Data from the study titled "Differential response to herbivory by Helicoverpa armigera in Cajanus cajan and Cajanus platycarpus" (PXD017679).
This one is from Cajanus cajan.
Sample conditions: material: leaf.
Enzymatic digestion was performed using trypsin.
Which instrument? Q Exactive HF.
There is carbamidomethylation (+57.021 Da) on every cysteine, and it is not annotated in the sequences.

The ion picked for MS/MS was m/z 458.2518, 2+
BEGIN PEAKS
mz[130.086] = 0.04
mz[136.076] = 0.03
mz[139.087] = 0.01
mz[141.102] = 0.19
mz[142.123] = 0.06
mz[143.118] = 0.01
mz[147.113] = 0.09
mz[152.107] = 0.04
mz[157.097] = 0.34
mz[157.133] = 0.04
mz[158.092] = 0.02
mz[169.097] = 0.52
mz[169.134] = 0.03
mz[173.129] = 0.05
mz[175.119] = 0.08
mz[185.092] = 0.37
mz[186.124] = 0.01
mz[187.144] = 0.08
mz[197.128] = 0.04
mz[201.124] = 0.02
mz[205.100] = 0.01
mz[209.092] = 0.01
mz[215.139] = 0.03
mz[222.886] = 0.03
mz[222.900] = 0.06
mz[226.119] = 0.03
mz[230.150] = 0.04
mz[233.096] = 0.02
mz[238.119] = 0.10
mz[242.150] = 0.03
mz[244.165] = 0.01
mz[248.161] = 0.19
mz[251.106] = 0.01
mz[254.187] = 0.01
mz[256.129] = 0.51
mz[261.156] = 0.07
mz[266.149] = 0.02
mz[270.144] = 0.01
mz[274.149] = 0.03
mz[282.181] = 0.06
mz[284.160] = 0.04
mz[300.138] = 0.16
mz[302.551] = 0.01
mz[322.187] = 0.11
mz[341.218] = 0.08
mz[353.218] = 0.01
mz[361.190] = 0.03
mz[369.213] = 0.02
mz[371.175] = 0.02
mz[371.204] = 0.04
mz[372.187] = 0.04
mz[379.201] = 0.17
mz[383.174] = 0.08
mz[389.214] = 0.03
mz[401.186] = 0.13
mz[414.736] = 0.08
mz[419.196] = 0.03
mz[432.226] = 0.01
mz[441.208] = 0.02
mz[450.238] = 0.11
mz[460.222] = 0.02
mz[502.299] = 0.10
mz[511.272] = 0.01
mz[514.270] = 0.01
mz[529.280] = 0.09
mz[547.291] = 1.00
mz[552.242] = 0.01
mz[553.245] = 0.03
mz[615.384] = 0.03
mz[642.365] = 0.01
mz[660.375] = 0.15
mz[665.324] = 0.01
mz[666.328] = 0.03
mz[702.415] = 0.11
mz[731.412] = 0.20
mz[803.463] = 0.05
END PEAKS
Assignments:
m/z 130.086: y_1-NH3
m/z 141.102: internal-PA-CO
m/z 147.113: y_1
m/z 157.097: a_2
m/z 169.097: internal-PA
m/z 185.092: b_2
m/z 205.100: internal-MT-CO
m/z 230.150: y_2-H2O
m/z 233.096: internal-MT
m/z 238.119: b_3-H2O
m/z 248.161: y_2
m/z 256.129: b_3
m/z 274.149: y_5 2+
m/z 282.181: internal-PAI
m/z 300.138: internal-PAM
m/z 341.218: a_4
m/z 353.218: internal-AIPA
m/z 361.190: y_3-H2O
m/z 369.213: b_4
m/z 379.201: y_3
m/z 401.186: internal-PAMT
m/z 414.736: y_8 2+
m/z 432.226: y_4-H2O
m/z 450.238: y_4
m/z 529.280: y_5-H2O
m/z 547.291: y_5
m/z 642.365: y_6-H2O
m/z 660.375: y_6
m/z 731.412: y_7
Ranking:
1) SPAIPAMTK - 99%
Modified residues: none; Chemical formula: C40H70N10O12S; Mass error: -0.5 ppm; Precursor neutral mass: 914.489 Da; Order not shown by the fragments: none
Further peaks fit a co-eluting peptide: LTSILQNK, 2+, precursor 458.78. Ions: b_2 215.139, y_2 261.156, y_3 389.214, y_4 502.299, y_5 615.384, y_6 702.415, y_7 803.463